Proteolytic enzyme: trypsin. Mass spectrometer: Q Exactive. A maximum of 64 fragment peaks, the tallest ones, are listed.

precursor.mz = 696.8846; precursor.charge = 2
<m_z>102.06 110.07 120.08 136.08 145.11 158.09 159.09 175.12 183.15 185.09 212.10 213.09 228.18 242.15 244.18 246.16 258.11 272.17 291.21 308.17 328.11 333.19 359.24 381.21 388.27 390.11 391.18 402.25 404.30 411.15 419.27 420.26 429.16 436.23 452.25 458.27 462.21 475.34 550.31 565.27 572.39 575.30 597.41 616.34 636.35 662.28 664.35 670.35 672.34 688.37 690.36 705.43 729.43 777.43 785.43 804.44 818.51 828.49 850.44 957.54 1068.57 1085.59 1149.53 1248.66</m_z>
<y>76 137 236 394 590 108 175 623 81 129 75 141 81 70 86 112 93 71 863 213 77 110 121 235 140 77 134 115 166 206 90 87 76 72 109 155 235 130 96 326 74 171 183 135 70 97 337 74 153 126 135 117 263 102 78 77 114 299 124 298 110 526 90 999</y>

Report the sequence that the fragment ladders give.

Given a precursor m/z of 696.8846 and a charge of 2+, the neutral mass equals 1391.755 Da.

y-ion series, C-terminus onward, starting at 19.018 (water plus a proton):
y1 175.12: +156.10 = R
y2 246.16: +71.04 = A
y3 359.24: +113.08 = L/I
y5 616.34: +257.10 = a gap that may be A + W, or C(+57.02) + P, or E + Q (this step gives no order)
y6 729.43: +113.09 = L/I
y7 828.49: +99.06 = V
y8 957.54: +129.05 = E
y9 1085.59: +128.05 = Q
Step from the last y ion to MH+: 307.17 = Y with the terminal +144.10

b series | from N-terminus | start H+ (1.007):
b1 308.17: +307.16 = Y with the terminal +144.10
b2 436.23: +128.06 = Q
b3 565.27: +129.04 = E
b4 664.35: +99.08 = V
b5 777.43: +113.08 = L/I

Result: (+144.10)-YQEVL[257.10]LAR, incomplete where a mass is shown. I and L are not distinguished.

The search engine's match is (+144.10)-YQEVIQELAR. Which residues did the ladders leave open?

- QE: calculated 257.101, observed 257.10
Calculated mass 1391.753 Da; observed 1391.755 Da.

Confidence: confident
Peak assignments: y1 (175.12) | y2 (246.16) | y3 (359.24) | y5 (616.34) | y6 (729.43) | y7 (828.49) | y8 (957.54) | y9 (1085.59) | b1 (308.17) | b2 (436.23) | b3 (565.27) | b4 (664.35) | b5 (777.43) | y1-NH3 (158.09) | y9-NH3 (1068.57) | a4 (636.35) | precursor-NH3^2 (688.37) | E immonium (102.06) | Y immonium (136.08) | intact tag (145.11)